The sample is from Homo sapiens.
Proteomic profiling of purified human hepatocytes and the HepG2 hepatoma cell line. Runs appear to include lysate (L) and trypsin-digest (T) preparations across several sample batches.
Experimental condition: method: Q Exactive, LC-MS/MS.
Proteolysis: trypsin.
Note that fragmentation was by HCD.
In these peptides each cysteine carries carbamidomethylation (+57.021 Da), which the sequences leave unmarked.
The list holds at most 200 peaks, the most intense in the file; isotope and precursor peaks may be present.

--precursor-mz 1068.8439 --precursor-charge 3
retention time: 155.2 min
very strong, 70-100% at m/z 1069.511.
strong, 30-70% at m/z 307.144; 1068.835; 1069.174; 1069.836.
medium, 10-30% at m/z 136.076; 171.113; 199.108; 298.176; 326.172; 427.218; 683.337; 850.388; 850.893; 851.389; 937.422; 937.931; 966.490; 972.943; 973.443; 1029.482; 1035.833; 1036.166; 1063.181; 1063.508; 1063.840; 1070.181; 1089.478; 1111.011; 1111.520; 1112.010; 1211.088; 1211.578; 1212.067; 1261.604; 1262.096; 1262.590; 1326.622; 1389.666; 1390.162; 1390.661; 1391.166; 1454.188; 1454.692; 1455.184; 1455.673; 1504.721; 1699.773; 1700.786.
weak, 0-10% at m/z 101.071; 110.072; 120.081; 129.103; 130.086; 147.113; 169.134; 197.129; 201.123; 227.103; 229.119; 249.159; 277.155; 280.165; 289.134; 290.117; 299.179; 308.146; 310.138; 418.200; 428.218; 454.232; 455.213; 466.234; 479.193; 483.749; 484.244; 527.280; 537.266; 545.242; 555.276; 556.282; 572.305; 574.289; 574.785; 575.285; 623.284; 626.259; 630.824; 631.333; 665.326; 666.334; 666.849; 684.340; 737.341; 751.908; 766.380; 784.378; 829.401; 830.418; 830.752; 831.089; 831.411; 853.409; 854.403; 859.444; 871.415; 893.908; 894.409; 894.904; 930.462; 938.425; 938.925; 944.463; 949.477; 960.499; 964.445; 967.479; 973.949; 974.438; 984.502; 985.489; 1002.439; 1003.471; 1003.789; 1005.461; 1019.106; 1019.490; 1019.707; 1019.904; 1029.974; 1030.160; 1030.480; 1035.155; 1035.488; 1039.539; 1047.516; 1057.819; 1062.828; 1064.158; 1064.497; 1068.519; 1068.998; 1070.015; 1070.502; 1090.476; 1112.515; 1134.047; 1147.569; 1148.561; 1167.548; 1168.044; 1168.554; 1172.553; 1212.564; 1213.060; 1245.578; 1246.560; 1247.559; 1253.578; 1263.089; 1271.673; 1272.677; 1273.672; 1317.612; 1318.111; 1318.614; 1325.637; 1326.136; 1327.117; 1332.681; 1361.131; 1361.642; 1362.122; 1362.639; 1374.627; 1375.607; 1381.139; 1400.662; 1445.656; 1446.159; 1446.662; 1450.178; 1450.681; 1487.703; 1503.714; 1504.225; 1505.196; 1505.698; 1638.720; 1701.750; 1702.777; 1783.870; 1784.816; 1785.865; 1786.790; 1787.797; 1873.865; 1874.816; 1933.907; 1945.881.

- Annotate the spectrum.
  147.113 → y1 +K
307.144 → y2 +C
479.193 → y4 +GD
626.259 → y5 +F
1002.439 → y8 +GRY
1089.478 → y9 +S
545.242 → y9++
1245.578 → y11 +GV
623.284 → y11++
1374.627 → y12 +E
737.341 → y13++ +V
1699.773 → y15 +PE
850.388 → y15++
1786.790 → y16 +S
893.908 → y16++
1873.865 → y17 +S
937.422 → y17++
972.943 → y18++ +A
1029.482 → y19++ +L
1111.011 → y20++ +Y
1167.548 → y21++ +I
1211.088 → y22++ +S
1261.604 → y23++ +T
1325.637 → y24++ +Q
1361.131 → y25++ +A
1389.666 → y26++ +G
1454.188 → y27++ +E
1503.714 → y28++ +V
1035.155 → y29+++ +P
199.108 → b2 +TP
298.176 → b3 +V
427.218 → b4 +E
484.244 → b5 +G
555.276 → b6 +A
683.337 → b7 +Q
784.378 → b8 +T
871.415 → b9 +S
984.502 → b10 +I
1147.569 → b11 +Y
129.103 → y1-H2O
130.086 → y1-NH3
289.134 → y2-H2O
290.117 → y2-NH3
964.445 → y18-NH3++
1381.139 → y26-NH3++
1445.656 → y27-NH3++
280.165 → b3-H2O
466.234 → b5-H2O
537.266 → b6-H2O
665.326 → b7-H2O
766.380 → b8-H2O
853.409 → b9-H2O
966.490 → b10-H2O
967.479 → b10-NH3
171.113 → a2
527.280 → a6
1062.828 → precursor-H2O+++
1063.181 → precursor-NH3+++
169.134 → int PV-CO
197.129 → int PV
201.123 → int SI
227.103 → int PE
229.119 → int VE
249.159 → int IY-CO
277.155 → int IY
326.172 → int PVE
454.232 → int PVEGA
455.213 → int PEVE
101.071 → immonium Q
120.081 → immonium F
136.076 → immonium Y
299.179 → b3 iso1
308.146 → y2 iso1
428.218 → b4 iso1
556.282 → b6 iso1
684.340 → b7 iso1
850.893 → y15++ iso1
851.389 → y15++ iso2
894.409 → y16++ iso1
894.904 → y16++ iso2
937.931 → y17++ iso1
938.425 → y17++ iso2
938.925 → y17++ iso3
973.443 → y18++ iso1
973.949 → y18++ iso2
1035.488 → y29+++ iso1
1063.508 → precursor-NH3+++ iso1
1063.840 → precursor-NH3+++ iso2
1090.476 → y9 iso1
1111.520 → y20++ iso1
1168.044 → y21++ iso1
1168.554 → y21++ iso2
1262.096 → y23++ iso1
1262.590 → y23++ iso2
1263.089 → y23++ iso3
1326.136 → y24++ iso1
1361.642 → y25++ iso1
1390.162 → y26++ iso1
1390.661 → y26++ iso2
1391.166 → y26++ iso3
1446.159 → y27-NH3++ iso1
1446.662 → y27-NH3++ iso2
1454.692 → y27++ iso1
1455.184 → y27++ iso2
1455.673 → y27++ iso3
1504.225 → y28++ iso1
1504.721 → y28++ iso2
1700.786 → y15 iso1
1787.797 → y16 iso1

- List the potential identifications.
  TPVEGAQTSIYLASSPEVEGVSGRYFGDCK (prob. 0.95)